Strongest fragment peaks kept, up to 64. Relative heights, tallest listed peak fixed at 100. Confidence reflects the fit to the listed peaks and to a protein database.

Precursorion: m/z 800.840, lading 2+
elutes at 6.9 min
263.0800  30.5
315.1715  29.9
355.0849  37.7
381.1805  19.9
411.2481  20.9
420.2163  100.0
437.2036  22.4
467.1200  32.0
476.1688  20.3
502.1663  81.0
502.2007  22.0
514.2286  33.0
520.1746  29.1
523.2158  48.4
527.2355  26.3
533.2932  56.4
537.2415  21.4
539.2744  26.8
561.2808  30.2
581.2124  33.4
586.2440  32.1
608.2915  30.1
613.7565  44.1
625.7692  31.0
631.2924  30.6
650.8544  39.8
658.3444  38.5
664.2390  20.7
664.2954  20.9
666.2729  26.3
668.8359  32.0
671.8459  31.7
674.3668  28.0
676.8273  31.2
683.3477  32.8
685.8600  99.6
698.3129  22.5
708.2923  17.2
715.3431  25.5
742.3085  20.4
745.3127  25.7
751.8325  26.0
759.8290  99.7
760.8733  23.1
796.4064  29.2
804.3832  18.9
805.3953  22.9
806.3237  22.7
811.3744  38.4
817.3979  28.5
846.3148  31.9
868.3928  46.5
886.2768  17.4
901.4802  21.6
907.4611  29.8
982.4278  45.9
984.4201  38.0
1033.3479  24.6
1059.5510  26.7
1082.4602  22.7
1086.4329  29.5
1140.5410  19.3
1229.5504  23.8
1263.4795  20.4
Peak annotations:
420.2163 → y4
533.2932 → y5 +L
811.3744 → y7 +MM(+15.99)
868.3928 → y8 +G
982.4278 → y9 +N
520.1746 → b4
315.1715 → y3-H2O
502.1663 → b4-H2O
Interpretation: EQDM(+15.99)VNGMM(+15.99)LSADK
Conf.: tentative
Alternatives: EQDM(+15.99)VNGM(+15.99)MLSADK - tentative
The fragments leave the site open.
Observed mass: 1599.665 Da

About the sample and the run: Protein cleavage by trypsin.